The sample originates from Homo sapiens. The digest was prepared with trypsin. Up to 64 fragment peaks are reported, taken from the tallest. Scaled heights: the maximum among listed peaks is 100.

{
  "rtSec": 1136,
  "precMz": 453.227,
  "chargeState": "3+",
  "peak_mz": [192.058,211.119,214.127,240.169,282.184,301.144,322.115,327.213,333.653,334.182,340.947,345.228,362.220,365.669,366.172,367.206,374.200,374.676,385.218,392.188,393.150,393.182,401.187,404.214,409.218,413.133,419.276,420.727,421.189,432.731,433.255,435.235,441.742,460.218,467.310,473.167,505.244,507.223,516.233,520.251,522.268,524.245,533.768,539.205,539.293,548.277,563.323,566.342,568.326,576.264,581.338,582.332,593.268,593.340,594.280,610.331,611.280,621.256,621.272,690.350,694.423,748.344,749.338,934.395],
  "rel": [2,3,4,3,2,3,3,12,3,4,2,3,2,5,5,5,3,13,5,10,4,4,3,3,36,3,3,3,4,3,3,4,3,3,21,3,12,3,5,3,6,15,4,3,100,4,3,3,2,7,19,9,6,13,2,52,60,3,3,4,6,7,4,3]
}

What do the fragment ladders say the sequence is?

The precursor at m/z 453.227, charge 3+, has a neutral mass of 1356.659 Da.

y series, C-terminal residue first, counted from water plus a proton (19.018):
y? 409.218: +390.200 = a stretch that the mass alone does not identify
y? 524.245: +115.027 = D
y? 611.280: +87.035 = S
y? 748.344: +137.064 = H
y? 934.395: +186.051 = possibly A + D, or E + G
Last y -> MH+ (whole peptide): 423.27 = a stretch that the mass alone does not identify

b ions: N-terminus first, starting mass one proton (1.007):
b1 214.127: +213.120 = R with the terminal +57.02
b2 327.213: +113.086 = L/I
b4 539.293: +212.080 = possibly D + P
b5 610.331: +71.038 = A

Across the two ladders, b 327.213 to the complement of y 934.395: 97.07 = P
Across the two ladders, b 539.293 to the complement of y 934.395: 115.01 = D

So far the sequence reads [+57.0215]-RLPDAHSD<390.200>, with masses in place of the unread parts. I and L are not distinguished.

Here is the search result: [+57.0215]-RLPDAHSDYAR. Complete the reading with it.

390.200 Da is YAR, whose residues add up to 390.202.
The peptide's calculated mass is 1356.653 Da.

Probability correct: 0.85
Marked peaks: 214.127 [b1], 327.213 [b2], 365.669 [y6-H2O 2+], 374.200 [b6 2+], 374.676 [y6 2+], 392.188 [y3-NH3], 401.187 [y7-H2O 2+], 409.218 [y3], 507.223 [y4-NH3], 516.233 [y9 2+], 522.268 [b4-NH3], 524.245 [y4], 539.293 [b4], 582.332 [a5], 593.268 [y5-H2O], 610.331 [b5], 611.280 [y5], 748.344 [y6], 934.395 [y8]